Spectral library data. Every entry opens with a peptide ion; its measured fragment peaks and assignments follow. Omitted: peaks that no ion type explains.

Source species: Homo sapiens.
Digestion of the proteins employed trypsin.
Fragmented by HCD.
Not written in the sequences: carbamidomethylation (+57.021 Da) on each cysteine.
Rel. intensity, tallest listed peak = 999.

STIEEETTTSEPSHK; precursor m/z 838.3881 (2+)
mz:110.072 rel:116 annotation:imm. H
mz:129.102 rel:67 annotation:y1-18
mz:130.086 rel:58 annotation:y1-17
mz:147.112 rel:100 annotation:y1
mz:161.092 rel:97 annotation:a2
mz:171.076 rel:122 annotation:b2-18
mz:187.144 rel:47 annotation:internal TI-28
mz:189.087 rel:236 annotation:b2
mz:215.139 rel:112 annotation:internal TI
mz:231.097 rel:63 annotation:internal ET
mz:241.081 rel:93 annotation:internal EE-18
mz:243.134 rel:243 annotation:internal IE
mz:259.092 rel:153 annotation:internal EE
mz:266.160 rel:66 annotation:y2-18
mz:284.160 rel:567 annotation:b3-18
mz:302.171 rel:107 annotation:b3
mz:322.150 rel:26 annotation:internal PSH
mz:342.129 rel:49 annotation:internal EET-18
mz:360.138 rel:45 annotation:internal EET
mz:370.125 rel:77 annotation:internal EEE-18
mz:371.204 rel:87 annotation:y3
mz:372.175 rel:99 annotation:internal IEE
mz:388.136 rel:91 annotation:internal EEE
mz:403.219 rel:93 annotation:a4
mz:413.202 rel:100 annotation:b4-18
mz:431.213 rel:179 annotation:b4
mz:450.245 rel:149 annotation:y4-18
mz:468.256 rel:999 annotation:y4
mz:542.245 rel:80 annotation:b5-18
mz:560.257 rel:88 annotation:b5
mz:579.285 rel:91 annotation:y5-18
mz:597.300 rel:110 annotation:y5
mz:671.285 rel:59 annotation:b6-18
mz:678.795 rel:84 annotation:y12-18^2
mz:684.331 rel:300 annotation:y6
mz:687.802 rel:46 annotation:y12^2
mz:689.297 rel:30 annotation:b6
mz:744.346 rel:119 annotation:y13^2
mz:772.331 rel:26 annotation:b7-18
mz:785.376 rel:407 annotation:y7
mz:886.426 rel:493 annotation:y8
mz:969.459 rel:86 annotation:y9-18
mz:987.474 rel:654 annotation:y9
mz:1098.496 rel:95 annotation:y10-18
mz:1099.486 rel:63 annotation:y10-17
mz:1116.516 rel:498 annotation:y10
mz:1227.552 rel:98 annotation:y11-18
mz:1228.523 rel:59 annotation:y11-17
mz:1245.557 rel:388 annotation:y11
mz:1356.582 rel:123 annotation:y12-18
mz:1374.603 rel:289 annotation:y12
Estimated confidence: 99%

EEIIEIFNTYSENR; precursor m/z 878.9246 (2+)
mz:102.055 rel:96 annotation:a1
mz:120.081 rel:230 annotation:imm. F
mz:136.076 rel:134 annotation:imm. Y
mz:158.093 rel:35 annotation:y1-17
mz:175.119 rel:167 annotation:y1
mz:199.181 rel:146 annotation:internal II-28
mz:215.139 rel:116 annotation:internal EI-28
mz:216.098 rel:27 annotation:internal NT
mz:225.123 rel:25 annotation:internal EI-18
mz:227.176 rel:107 annotation:internal II
mz:231.098 rel:259 annotation:a2
mz:241.082 rel:268 annotation:b2-18
mz:243.134 rel:309 annotation:internal EI
mz:259.092 rel:999 annotation:b2
mz:261.159 rel:23 annotation:internal IF
mz:262.120 rel:37 annotation:internal FN
mz:272.136 rel:62 annotation:y2-17
mz:289.162 rel:191 annotation:y2
mz:338.206 rel:24 annotation:internal EII-18
mz:354.167 rel:253 annotation:b3-18
mz:356.218 rel:126 annotation:internal EII
mz:363.169 rel:25 annotation:internal FNT
mz:372.177 rel:432 annotation:b3
mz:418.206 rel:37 annotation:y3
mz:457.267 rel:36 annotation:a4
mz:467.251 rel:132 annotation:b4-18
mz:485.261 rel:79 annotation:b4
mz:488.213 rel:42 annotation:y4-17
mz:505.237 rel:158 annotation:y4
mz:586.312 rel:32 annotation:a5
mz:596.292 rel:30 annotation:b5-18
mz:614.303 rel:74 annotation:b5
mz:651.272 rel:32 annotation:y5-17
mz:668.300 rel:155 annotation:y5
mz:751.343 rel:25 annotation:y6-18
mz:769.345 rel:141 annotation:y6
mz:866.367 rel:83 annotation:y7-17
mz:883.391 rel:326 annotation:y7
mz:1012.440 rel:48 annotation:y8-18
mz:1013.439 rel:112 annotation:y8-17
mz:1030.461 rel:690 annotation:y8
mz:1125.522 rel:29 annotation:y9-18
mz:1143.545 rel:368 annotation:y9
mz:1254.575 rel:74 annotation:y10-18
mz:1255.566 rel:96 annotation:y10-17
mz:1272.586 rel:388 annotation:y10
mz:1368.653 rel:33 annotation:y11-17
mz:1385.669 rel:200 annotation:y11
Estimated confidence: 99%